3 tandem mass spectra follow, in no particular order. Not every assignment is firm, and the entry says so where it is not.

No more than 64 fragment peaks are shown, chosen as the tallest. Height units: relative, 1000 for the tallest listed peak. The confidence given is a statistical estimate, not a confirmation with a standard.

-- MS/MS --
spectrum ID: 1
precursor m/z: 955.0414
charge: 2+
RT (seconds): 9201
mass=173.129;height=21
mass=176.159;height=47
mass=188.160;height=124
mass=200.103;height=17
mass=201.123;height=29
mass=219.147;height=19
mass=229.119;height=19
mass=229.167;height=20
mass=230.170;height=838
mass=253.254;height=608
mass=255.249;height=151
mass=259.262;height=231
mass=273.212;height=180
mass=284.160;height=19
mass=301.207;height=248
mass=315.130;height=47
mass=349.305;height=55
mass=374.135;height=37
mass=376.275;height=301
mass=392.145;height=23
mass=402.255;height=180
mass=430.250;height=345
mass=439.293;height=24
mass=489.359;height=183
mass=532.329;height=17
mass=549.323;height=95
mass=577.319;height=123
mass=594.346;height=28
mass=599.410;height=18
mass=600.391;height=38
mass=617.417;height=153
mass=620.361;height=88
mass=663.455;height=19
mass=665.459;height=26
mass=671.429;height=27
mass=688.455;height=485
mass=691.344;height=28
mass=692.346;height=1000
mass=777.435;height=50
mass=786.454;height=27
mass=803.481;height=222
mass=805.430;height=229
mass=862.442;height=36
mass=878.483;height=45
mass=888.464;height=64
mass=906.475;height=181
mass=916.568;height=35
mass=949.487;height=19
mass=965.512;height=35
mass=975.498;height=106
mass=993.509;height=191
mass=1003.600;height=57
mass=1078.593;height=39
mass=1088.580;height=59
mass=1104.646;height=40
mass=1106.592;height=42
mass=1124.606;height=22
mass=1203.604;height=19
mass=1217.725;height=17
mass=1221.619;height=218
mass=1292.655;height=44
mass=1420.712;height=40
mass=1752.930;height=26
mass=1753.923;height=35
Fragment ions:
173.129 → internal-SL-CO
200.103 → internal-AQ
201.123 → internal-SL
229.119 → internal-DL
230.170 → tag ion
273.212 → a1+
301.207 → b1+
315.130 → internal-N(+0.98)AQ
374.135 → internal-EFD-H2O
376.275 → y1+
392.145 → internal-EFD
402.255 → a2+
430.250 → b2+
489.359 → y2+
549.323 → a3+
577.319 → b3+
599.410 → y3-H2O+
600.391 → y3-NH3+
617.417 → y3+
671.429 → y4-NH3+
688.455 → y4+
692.346 → b4+
777.435 → a5+
786.454 → y5-NH3+
803.481 → y5+
805.430 → b5+
878.483 → a6+
888.464 → b6-H2O+
906.475 → b6+
916.568 → y6+
965.512 → a7+
975.498 → b7-H2O+
993.509 → b7+
1003.600 → y7+
1078.593 → a8+
1088.580 → b8-H2O+
1104.646 → y8+
1106.592 → b8+
1203.604 → b9-H2O+
1217.725 → y9+
1221.619 → b9+
1292.655 → b10+
1420.712 → b11+
Leading candidate: (+229.16)-AEFDLTSLN(+0.98)AQLK(+229.16) [99%]
Elemental formula: C80[13C]8H143N17[15N]2O27
Mass error: +3.8 ppm
Share of listed intensity explained: 79%
Backbone bonds with an ion: 12 of 12

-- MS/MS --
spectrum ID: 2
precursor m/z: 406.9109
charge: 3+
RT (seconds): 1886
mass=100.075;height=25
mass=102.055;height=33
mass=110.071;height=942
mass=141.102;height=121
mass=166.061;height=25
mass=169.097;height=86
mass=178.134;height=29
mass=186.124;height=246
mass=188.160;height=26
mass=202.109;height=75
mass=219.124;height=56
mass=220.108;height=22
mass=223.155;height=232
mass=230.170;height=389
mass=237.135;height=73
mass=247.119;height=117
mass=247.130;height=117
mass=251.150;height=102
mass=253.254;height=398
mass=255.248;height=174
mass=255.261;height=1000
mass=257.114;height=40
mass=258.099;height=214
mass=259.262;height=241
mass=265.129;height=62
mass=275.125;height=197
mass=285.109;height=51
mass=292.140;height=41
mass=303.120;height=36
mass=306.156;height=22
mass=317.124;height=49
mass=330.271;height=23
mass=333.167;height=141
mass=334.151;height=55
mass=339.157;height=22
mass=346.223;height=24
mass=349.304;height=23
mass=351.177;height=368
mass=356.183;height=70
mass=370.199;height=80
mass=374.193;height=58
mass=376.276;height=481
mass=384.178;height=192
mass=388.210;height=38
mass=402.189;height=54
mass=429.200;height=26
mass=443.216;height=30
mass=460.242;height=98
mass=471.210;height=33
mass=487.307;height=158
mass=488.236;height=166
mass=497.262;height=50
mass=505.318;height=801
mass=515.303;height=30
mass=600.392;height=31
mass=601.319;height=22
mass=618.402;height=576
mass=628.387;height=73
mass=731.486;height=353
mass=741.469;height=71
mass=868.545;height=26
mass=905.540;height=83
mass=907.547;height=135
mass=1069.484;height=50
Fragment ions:
102.055 → imm E
110.071 → imm H
186.124 → a2+
223.155 → internal-HI-CO
230.170 → tag ion
237.135 → internal-VH
247.130 → internal-HH-CO
251.150 → internal-HI
275.125 → internal-HH
333.167 → b3-H2O+
334.151 → b3-NH3+
351.177 → b3+
374.193 → internal-VHH
376.276 → y1+
388.210 → internal-HHI
460.242 → a4+
471.210 → b4-NH3+
487.307 → y2-H2O+
488.236 → b4+
505.318 → y2+
600.392 → y3-H2O+
601.319 → b5+
618.402 → y3+
731.486 → y4+
868.545 → y5+
Leading candidate: NVHHIIEK(+229.16) [99%]
Elemental formula: C52[13C]4H92N15[15N]O14
Mass error: +2.1 ppm
Share of listed intensity explained: 59%
Backbone bonds with an ion: 5 of 7

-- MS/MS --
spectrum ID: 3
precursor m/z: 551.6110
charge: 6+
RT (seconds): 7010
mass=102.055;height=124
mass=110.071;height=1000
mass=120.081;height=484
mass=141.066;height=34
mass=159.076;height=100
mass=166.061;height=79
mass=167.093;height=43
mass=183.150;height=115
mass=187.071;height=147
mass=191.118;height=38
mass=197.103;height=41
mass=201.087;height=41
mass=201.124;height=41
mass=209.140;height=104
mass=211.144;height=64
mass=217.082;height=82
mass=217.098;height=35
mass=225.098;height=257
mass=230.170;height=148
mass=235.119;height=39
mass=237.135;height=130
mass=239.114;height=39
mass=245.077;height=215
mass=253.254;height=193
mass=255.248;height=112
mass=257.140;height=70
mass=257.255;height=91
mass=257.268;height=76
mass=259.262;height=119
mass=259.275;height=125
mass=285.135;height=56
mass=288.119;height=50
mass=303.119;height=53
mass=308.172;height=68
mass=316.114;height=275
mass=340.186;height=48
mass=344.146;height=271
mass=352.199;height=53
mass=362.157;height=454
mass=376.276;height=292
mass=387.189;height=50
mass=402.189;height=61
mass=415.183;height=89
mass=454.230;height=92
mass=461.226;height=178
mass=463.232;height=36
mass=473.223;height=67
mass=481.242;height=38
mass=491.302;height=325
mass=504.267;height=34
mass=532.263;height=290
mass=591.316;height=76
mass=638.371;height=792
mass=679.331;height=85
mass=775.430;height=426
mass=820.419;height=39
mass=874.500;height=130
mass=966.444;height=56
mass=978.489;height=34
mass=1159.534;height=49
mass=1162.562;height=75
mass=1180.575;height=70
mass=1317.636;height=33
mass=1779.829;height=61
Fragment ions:
102.055 → imm E
110.071 → imm H
120.081 → imm F
141.066 → internal-SA-H2O
159.076 → internal-SA
183.150 → internal-PI-CO
187.071 → internal-AD
197.103 → a2+
201.087 → internal-AE
209.140 → internal-HV-CO
211.144 → internal-PI
217.082 → internal-DE-CO
225.098 → b2+
230.170 → tag ion
235.119 → internal-HP
237.135 → internal-HV
239.114 → internal-TH
245.077 → internal-DE
257.140 → internal-HF-CO
285.135 → internal-HF
288.119 → internal-SAE
308.172 → internal-HVA
316.114 → internal-ADE
340.186 → internal-PIE
344.146 → b3-H2O+
352.199 → internal-LTH
362.157 → b3+
376.276 → y1+
415.183 → internal-VADE
454.230 → internal-PIEN
461.226 → b4+
481.242 → internal-ELTH
491.302 → y2+
504.267 → a5+
532.263 → b5+
638.371 → y3+
679.331 → b6+
775.430 → y4+
874.500 → y5+
966.444 → b9+
1162.562 → b11-H2O+
1180.575 → b11+
1317.636 → b12+
Leading candidate: SHHVAFSAELTHPIENM(+15.99)VADEVVHFDK(+229.16) [80%]; alternatively SHHVAFSAELTHP(+15.99)IENMVADEVVHFDK(+229.16) [15%]
The fragments leave the site open.

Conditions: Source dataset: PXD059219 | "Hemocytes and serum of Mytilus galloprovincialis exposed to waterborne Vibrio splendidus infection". This one is from Mytilus galloprovincialis. Proteins were proteolysed with trypsin. MS instrument: LTQ Orbitrap Elite.